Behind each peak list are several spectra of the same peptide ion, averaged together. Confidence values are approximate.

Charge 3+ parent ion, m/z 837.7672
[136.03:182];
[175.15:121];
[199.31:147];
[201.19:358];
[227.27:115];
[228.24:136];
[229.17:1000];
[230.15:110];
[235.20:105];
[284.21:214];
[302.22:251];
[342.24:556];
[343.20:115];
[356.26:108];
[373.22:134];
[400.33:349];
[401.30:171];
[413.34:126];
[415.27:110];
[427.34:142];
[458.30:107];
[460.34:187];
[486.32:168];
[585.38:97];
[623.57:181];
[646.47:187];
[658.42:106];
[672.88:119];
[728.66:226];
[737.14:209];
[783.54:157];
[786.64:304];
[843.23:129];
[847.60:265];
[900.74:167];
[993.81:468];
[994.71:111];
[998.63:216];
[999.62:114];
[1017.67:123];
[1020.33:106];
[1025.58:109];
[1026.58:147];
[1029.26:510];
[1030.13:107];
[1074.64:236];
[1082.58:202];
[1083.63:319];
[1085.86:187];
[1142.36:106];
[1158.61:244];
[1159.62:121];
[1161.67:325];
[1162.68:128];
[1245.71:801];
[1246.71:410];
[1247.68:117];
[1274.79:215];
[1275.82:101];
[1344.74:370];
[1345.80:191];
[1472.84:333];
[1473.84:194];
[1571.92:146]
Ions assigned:
175.15 → y1
460.34 → y4
646.47 → y6
783.54 → y7
998.63 → y10
1158.61 → y11
1245.71 → y12
623.57 → y12++
1344.74 → y13
672.88 → y13++
1472.84 → y14
737.14 → y14++
1571.92 → y15
786.64 → y15++
843.23 → y16++
900.74 → y17++
993.81 → y19++
1029.26 → y20++
1085.86 → y21++
1142.36 → y22++
229.17 → b2
342.24 → b3
228.24 → b4++
1026.58 → b20++
1017.67 → b20-H2O++
201.19 → a2
427.34 → a4
999.62 → y10 iso1
1159.62 → y11 iso1
1246.71 → y12 iso1
1345.80 → y13 iso1
1473.84 → y14 iso1
Peptide candidates:
  VELLAGEDIVQVSC(+57.02)GGTHSVALTR: 0.99
Matched intensity: 62%
Bond coverage: 16 of 23
Residues the ladder does not order: V1-E2, G6-E7, G15-T17, S19-V20, A21-T23

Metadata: The sample was prepared from Zea mays. Frag. method: HCD. Fragment tolerance: 0.5 m/z.